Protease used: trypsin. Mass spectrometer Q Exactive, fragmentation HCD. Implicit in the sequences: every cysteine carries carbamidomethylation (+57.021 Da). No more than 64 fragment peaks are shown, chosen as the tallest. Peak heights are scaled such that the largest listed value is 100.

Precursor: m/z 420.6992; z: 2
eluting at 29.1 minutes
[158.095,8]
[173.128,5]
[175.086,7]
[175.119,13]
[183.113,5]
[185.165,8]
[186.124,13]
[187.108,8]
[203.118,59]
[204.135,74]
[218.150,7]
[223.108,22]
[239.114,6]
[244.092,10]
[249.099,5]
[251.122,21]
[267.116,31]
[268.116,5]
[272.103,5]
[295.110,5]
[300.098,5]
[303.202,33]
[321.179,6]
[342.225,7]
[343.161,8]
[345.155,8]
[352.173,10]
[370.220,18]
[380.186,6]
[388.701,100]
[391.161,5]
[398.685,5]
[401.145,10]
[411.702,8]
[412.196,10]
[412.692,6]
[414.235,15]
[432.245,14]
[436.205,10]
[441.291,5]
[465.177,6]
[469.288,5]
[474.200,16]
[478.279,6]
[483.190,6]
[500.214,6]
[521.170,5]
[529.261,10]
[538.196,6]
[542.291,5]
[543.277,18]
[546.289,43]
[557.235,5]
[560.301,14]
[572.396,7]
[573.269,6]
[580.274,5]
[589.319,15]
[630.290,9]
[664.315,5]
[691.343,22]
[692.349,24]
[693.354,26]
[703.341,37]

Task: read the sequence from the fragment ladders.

For the precursor at m/z 420.6992 in charge state 2+, the neutral mass is 839.384 Da.

The y-ion series, read from the C-terminus, with a start of 19.018 (water plus a proton):
y2 204.135: +185.117 = possibly G + K (order not shown)
y3 303.202: +99.067 = V
y4 432.245: +129.043 = E
y5 546.289: +114.044 = N
y6 693.354: +147.065 = F
Spacing between the final y ion and MH+: 147.04 = M(+15.99)

b-ion series, N-terminus onward, starting at 1.007 (a proton):
b2 295.110: +294.103 = possibly F + M(+15.99), or M + Y (order not shown)
b4 538.196: +243.086 = possibly D + Q, or E + N, or G + W (order not shown)
End of the b ladder to MH+ - H2O: 284.18 = possibly K + R (order not shown)

Partial sequence: M[Oxidation]FNEV<185.117>.

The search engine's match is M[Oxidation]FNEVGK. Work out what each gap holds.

185.117: GK, 185.116 by calculation
Whole peptide: calculated 839.385 Da, measured 839.384.

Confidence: 99%
Fragment annotation: y2-H2O 186.12, y2-NH3 187.11, y2 204.14, a2 267.12, b2 295.11, y3 303.20, internal-NEV 343.16, b3-CH4SO 345.16, prec-CH4SO++ 388.70, internal-FNE 391.16, y4-H2O 414.24, y4 432.25, b4-CH4SO 474.20, b4-NH3 521.17, y5-NH3 529.26, b4 538.20, y5 546.29, b5-CH4SO 573.27, b6-CH4SO 630.29, y6 693.35